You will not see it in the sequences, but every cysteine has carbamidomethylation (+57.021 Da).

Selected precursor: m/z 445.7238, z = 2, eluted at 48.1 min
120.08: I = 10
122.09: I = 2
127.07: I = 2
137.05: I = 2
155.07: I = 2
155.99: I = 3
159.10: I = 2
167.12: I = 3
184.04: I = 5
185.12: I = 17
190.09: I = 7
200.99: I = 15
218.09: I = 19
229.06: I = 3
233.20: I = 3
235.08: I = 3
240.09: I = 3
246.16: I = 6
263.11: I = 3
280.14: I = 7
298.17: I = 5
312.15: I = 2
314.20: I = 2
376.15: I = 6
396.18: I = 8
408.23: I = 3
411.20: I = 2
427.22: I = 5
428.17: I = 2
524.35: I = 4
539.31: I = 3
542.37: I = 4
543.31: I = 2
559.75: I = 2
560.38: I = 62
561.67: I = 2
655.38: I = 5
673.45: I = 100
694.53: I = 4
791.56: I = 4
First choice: GCLDFLR[Label:13C(6)15N(4)] (0.99)
Modified residues: a heavy SILAC label on R7 | Molecular formula: C32[13C]6H61N7[15N]4O11S | Theoretical neutral mass: 889.4355 Da | Precursor error: -2.8 ppm | Explained intensity: 73% | Protein: Threonine--tRNA ligase 1, cytoplasmic (TARS1, P26639) | Protein's organism: Homo sapiens | Precursor neutral mass: 889.433 Da
Peak assignments: 120.08 [immonium F] | 167.12 [y1-H2O] | 185.12 [y1] | 190.09 [a2] | 200.99 [b2-NH3] | 218.09 [b2] | 298.17 [y2] | 427.22 [y3-H2O] | 542.37 [y4-H2O] | 560.38 [y4] | 655.38 [y5-H2O] | 673.45 [y5]

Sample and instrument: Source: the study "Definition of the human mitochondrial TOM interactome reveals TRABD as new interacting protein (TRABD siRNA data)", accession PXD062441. Taxon: Homo sapiens. Recorded for this sample: strain: HEK293 Flp-In T-REx; material: whole cell lysate; medium: SILAC DMEM high glucose with 10% dialyzed FBS; time: 72 h after siRNA transfection; silac mix: TRABD siRNA versus non-targeting siRNA. The peptides result from digestion with trypsin. The peptide ions were fragmented by HCD; the mass spectrometer was Orbitrap Ascend. Fragment m/z values are accurate only to about 0.5.